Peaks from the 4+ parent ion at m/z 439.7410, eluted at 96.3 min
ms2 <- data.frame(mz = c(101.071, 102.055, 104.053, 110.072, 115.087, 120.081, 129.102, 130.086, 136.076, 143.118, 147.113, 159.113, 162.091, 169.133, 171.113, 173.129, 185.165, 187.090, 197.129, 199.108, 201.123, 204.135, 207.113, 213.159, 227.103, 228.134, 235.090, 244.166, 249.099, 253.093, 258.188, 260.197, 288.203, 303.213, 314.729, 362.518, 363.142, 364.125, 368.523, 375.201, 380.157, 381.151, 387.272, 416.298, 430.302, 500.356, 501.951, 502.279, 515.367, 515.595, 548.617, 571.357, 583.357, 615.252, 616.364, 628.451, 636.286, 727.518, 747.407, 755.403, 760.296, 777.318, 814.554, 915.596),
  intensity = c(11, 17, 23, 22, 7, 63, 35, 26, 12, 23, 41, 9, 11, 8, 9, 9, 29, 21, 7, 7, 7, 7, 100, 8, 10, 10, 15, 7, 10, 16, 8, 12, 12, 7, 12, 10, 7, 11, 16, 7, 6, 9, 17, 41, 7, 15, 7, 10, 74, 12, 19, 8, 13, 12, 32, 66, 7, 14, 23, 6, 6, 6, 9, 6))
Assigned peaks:
a2 207.113
y4 515.367
y5 628.451
Imm-F 120.081
y3 416.298
y1 147.113
y1-H2O 129.102
int VL-CO 185.165
y1-NH3 130.086
Imm-H 110.072
Imm-E 102.055
int HD 253.093
y6 727.518
b5 615.252
y5++ 314.729
Imm-Q 101.071
int PE 227.103
int QHD 381.151
y7 814.554
y10++ 571.357
int VL 213.159
y4++ 258.188
int PE-CO 199.108
y2 303.213
y8 915.596
ID: SFQHDPETSVLVLRK (confidence 99%)
Mods: none
Calculated mass: 1754.9315 Da
Error: +1.9 ppm
From protein: Neutral alpha-glucosidase AB (GANAB, Q14697)
Order not shown by the fragments: S1-D5, P6-E7

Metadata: Sample: Homo sapiens. The sample: method: Q Exactive, LC-MS/MS. Peptides were fragmented with HCD.